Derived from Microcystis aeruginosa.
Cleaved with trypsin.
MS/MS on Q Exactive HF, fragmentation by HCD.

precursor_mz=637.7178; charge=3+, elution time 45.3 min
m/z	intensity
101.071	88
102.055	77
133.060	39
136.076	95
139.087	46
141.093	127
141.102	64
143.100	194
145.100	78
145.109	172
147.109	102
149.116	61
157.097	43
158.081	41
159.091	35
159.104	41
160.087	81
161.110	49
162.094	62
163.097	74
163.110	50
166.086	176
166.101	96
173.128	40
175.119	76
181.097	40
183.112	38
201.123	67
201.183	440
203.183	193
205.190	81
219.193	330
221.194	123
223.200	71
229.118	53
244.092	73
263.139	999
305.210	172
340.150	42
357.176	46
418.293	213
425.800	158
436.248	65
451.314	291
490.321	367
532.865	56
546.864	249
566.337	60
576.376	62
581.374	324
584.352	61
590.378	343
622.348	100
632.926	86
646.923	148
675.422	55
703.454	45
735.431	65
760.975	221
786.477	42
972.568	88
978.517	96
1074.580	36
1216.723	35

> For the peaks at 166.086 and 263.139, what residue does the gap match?
The peaks are 97.053 apart, matching proline (P) with residue mass 97.053.

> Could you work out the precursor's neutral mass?
1910.132 Da [(m/z − 1.00728) × 3].

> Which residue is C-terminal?
Phenylalanine, symbol F.

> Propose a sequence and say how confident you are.
[iTRAQ8plex]-LK[iTRAQ8plex]ELSLLDQPF, 99%

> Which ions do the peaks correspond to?
101.071 is immonium Q, 102.055 is immonium E, 166.086 is y1, 173.128 is LS-CO internal, 183.112 is LS-H2O internal, 201.123 is LS internal, 229.118 is LD internal, 244.092 is DQ internal, 263.139 is y2, 305.210 is intact tag, 357.176 is LDQ internal, 418.293 is b1, 425.800 is b2++, 490.321 is b3++, 546.864 is b4++, 581.374 is b5-H2O++, 590.378 is b5++, 646.923 is b6++, 703.454 is b7++, 760.975 is b8++

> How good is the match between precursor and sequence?
The expected m/z is 637.7186, making the error -1.2 ppm.

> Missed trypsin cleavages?
Missed cleavages: 1; C-terminal to K2.

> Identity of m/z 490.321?
m/z 490.321, ion b3++, the first 3 residues (LKE), charge 2+.